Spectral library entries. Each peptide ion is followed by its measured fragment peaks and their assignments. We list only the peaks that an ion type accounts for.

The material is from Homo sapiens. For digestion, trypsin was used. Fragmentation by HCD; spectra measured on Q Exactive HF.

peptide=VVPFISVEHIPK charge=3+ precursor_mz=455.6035
171.149 = 100 (a2)
244.165 = 74 (y2)
120.081 = 35 (imm(F))
389.557 = 35 (y10³⁺)
809.453 = 34 (y7)
129.102 = 30 (y1-H2O)
199.144 = 29 (b2)
147.113 = 21 (y1)
922.535 = 16 (y8)
453.208 = 14 (SVEH internal)
226.155 = 13 (y2-H2O)
130.087 = 12 (y1-NH3)
583.835 = 11 (y10²⁺)
535.307 = 10 (y9²⁺)
358.215 = 10 (PFI internal)
380.193 = 9 (EHI internal)
494.305 = 8 (y4)
461.770 = 8 (y8²⁺)
673.357 = 7 (PFISVE internal)
722.422 = 7 (y6)
357.250 = 6 (y3)
1069.612 = 6 (y9)
623.347 = 6 (y5)
405.232 = 6 (y7²⁺)
How sure: almost certain

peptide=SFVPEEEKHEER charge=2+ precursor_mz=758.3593
591.773 = 100 (y9²⁺)
1182.539 = 80 (y9)
235.108 = 62 (b2)
207.113 = 29 (a2)
641.307 = 16 (y10²⁺)
175.119 = 15 (y1)
570.264 = 12 (y4)
956.445 = 10 (y7)
304.161 = 9 (y2)
698.362 = 8 (y5)
227.102 = 6 (PE internal)
582.770 = 6 (y9-H2O²⁺)
613.284 = 5 (PEEEK internal)
334.178 = 5 (b3)
1281.605 = 4 (y10)
356.146 = 4 (PEE internal)
485.191 = 4 (PEEE internal)
433.203 = 4 (y3)
478.724 = 3 (y7²⁺)
543.249 = 3 (y8²⁺)
199.108 = 3 (PE-CO internal)
534.240 = 3 (y8-H2O²⁺)
827.398 = 3 (y6)
How sure: almost certain